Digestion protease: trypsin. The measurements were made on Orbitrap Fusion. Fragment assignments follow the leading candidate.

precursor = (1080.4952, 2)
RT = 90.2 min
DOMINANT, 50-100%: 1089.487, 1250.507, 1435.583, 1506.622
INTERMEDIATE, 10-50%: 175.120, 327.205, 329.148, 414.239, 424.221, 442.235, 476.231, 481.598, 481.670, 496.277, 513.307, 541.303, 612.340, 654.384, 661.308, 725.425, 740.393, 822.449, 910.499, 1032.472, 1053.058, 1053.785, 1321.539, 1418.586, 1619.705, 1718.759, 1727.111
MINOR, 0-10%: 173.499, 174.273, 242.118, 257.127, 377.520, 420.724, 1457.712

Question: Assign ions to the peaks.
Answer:
mz,ion
175.120,y1 +R
476.231,y3 +WD
661.308,y5 +GQ
1032.472,y8 +PC(cm)I
1089.487,y9 +G
1250.507,y10 +C(cm)
1321.539,y11 +A
1435.583,y12 +N
1506.622,y13 +A
1619.705,y14 +L
1718.759,y15 +V
329.148,b4
442.235,b5 +I
541.303,b6 +V
654.384,b7 +L
725.425,b8 +A
910.499,b10 +NA
424.221,b5-H2O
822.449,b9-NH3
414.239,a5
513.307,a6
257.127,internal ANA
327.205,internal VGGI

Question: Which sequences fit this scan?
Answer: DVGGIVLANAC(cm)GPC(cm)IGQWDR, firm

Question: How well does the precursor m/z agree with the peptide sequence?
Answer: The m/z should be 1080.4961 in theory, so the error is -0.8 ppm.

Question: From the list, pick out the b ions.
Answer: b4, b5, b6, b7, b8 and b10.

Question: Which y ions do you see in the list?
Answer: y1, y3, y5, y8, y9, y10, y11, y12, y13, y14 and y15.